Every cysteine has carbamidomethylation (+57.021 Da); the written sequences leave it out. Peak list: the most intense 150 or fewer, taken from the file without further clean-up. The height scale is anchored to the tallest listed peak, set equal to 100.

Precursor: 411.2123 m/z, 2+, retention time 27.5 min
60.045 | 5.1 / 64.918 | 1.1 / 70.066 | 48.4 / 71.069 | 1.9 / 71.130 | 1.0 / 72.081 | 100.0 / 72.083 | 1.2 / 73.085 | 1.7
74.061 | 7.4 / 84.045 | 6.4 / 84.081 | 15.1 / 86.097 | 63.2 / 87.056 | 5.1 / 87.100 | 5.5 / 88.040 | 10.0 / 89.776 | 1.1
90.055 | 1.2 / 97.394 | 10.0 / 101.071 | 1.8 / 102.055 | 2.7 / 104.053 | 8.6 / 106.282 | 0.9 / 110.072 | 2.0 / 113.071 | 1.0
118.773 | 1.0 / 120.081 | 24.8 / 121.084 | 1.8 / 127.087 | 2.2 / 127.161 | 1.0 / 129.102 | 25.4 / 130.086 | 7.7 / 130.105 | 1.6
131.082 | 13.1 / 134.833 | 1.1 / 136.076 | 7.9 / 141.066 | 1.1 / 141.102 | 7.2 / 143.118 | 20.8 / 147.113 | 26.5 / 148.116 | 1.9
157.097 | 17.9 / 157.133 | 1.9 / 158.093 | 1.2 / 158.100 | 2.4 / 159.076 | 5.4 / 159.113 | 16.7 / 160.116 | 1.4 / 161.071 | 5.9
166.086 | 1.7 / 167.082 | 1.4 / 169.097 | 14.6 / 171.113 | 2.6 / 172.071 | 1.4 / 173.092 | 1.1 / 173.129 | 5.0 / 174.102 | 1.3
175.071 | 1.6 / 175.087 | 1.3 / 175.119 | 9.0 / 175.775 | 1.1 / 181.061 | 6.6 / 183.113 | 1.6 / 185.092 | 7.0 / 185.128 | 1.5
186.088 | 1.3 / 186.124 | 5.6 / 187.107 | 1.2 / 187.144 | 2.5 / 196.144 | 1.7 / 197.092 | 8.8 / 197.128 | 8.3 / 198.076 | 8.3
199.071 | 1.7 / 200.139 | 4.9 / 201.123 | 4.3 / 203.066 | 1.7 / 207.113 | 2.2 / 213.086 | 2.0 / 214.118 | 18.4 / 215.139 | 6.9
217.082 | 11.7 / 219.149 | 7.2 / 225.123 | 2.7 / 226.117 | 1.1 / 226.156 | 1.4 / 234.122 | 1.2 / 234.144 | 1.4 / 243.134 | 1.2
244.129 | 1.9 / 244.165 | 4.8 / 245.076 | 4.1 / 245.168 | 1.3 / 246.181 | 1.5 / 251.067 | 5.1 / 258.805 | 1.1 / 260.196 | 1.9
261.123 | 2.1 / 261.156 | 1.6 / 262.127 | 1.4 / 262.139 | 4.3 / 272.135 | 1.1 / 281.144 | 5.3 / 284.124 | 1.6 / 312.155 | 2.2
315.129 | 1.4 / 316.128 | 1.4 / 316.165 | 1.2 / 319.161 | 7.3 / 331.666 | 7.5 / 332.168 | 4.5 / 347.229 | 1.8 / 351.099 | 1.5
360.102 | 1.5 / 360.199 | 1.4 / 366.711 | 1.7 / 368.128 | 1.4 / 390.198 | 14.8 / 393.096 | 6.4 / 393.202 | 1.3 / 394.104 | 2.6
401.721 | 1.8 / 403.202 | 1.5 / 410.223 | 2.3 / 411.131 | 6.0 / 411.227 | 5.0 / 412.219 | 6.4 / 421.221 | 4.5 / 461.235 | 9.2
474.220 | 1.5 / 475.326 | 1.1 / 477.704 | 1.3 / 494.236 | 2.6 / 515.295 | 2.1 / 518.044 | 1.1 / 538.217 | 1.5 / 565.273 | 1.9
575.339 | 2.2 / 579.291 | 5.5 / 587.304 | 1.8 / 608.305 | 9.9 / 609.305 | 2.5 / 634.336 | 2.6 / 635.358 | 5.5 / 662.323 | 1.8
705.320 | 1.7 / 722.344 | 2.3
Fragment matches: 147.113 y1, 262.139 y2, 319.161 y3, 390.198 y4, 461.235 y5, 608.305 y6, 722.344 y7, 214.118 b2, 129.102 y1-H2O, 130.086 y1-NH3, 244.129 y2-H2O, 705.320 y7-NH3, 197.092 b2-NH3, 186.124 a2, 315.129 AAGD internal, 72.081 imm V, 84.081 imm K-NH3, 87.056 imm N, 88.040 imm D, 120.081 imm F, 73.085 imm V 13C, 121.084 imm F 13C, 130.105 y1-H2O 13C, 148.116 y1 13C, 609.305 y6 13C
Peptide: VNFAAGDK, 0.99
Modifications: none | Calculated mass: 820.4079 Da | Explained intensity: 36% | Bond coverage: 7 of 7 | Precursor neutral mass: 820.410 Da | Specificity: one end was not made by the enzyme

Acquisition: Organism of origin: Porites lobata. Sample details: material: coral fragment; extract: host S9 post-mitochondrial protein fraction, tryptic digest. Digestion was done with trypsin. Run on Q Exactive, fragmented with HCD.